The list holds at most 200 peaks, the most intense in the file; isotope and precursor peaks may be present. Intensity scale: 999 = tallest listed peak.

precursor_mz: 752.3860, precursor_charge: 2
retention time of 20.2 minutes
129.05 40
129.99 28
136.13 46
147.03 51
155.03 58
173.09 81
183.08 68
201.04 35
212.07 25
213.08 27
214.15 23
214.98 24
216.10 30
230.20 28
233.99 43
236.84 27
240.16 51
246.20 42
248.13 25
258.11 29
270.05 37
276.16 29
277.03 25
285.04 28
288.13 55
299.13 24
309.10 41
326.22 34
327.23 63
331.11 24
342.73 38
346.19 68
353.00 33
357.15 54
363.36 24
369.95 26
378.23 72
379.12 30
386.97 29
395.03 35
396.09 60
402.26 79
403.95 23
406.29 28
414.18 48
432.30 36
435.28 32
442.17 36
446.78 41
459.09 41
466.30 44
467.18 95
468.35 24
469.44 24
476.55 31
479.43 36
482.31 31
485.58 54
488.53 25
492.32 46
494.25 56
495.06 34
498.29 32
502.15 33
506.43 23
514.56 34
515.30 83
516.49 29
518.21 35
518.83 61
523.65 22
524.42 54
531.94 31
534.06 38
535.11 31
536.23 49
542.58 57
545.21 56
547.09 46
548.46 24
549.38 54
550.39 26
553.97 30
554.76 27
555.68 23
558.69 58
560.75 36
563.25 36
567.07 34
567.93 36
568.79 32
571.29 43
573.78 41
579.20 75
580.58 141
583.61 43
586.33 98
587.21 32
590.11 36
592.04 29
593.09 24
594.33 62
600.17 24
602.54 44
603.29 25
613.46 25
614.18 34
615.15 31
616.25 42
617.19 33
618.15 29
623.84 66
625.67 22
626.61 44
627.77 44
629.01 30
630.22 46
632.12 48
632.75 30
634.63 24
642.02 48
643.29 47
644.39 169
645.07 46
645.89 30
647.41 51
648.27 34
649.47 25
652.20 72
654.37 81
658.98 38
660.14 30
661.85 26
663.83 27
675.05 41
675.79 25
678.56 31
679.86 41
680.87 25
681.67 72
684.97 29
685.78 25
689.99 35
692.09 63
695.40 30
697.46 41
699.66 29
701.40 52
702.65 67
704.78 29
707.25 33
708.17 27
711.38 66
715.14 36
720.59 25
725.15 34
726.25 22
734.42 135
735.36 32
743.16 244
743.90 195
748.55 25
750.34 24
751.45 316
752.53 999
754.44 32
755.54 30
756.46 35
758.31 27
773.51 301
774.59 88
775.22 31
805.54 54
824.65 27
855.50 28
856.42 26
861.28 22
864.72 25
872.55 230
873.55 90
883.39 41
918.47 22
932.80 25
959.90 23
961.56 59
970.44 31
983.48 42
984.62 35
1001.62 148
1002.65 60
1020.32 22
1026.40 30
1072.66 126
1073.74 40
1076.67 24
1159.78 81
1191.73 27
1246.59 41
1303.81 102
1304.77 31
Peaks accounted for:
y1	147.03
y2	246.20
y3	402.26
y4	515.30
y5	644.39
y6	773.51
y7	872.55
y8	1001.62
y9	1072.66
y10	1159.78
y10^2	580.58
y11	1246.59
y12	1303.81
b2	201.04
b3	258.11
b5	432.30
b2-H2O	183.08
b3-H2O	240.16
b4-H2O	327.23
b5-H2O	414.18
a2	173.09
a3	230.20
prec-H2O^2	743.16
y4+i	516.49
y6+i	774.59
y7+i	873.55
y8+i	1002.65
y9+i	1073.74
y12+i	1304.77
Interpretation: EAGSSAEVEELRVK
Certainty: 0.99
Alternatives: none
Chemical formula: C62H106N18O25
Theoretical neutral mass: 1502.7577 Da
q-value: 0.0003
Source protein: Phenylalanine--tRNA ligase alpha subunit (pheS, B8I1X0)
Position in protein: 18-31
Species: Ruminiclostridium cellulolyticum
Measured neutral mass: 1502.757 Da
Stretches of unproven order: E1-A2

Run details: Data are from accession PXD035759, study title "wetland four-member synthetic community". The sample: organism: Ruminiclostridium cellulolyticum + Desulfovibrio vulgaris + Methanospirillum hungatei + Methanosaeta concilii; strain: H10 + Hildenborough + JF-1 + GP6; material: cells (quad-culture cell pellet); medium: modified VM medium with 10 g/L cellulose. Digestion was done with trypsin. Peptides were fragmented with HCD and the spectra were recorded on LTQ Orbitrap Elite. The fragment scans are low resolution (about ±0.5 m/z).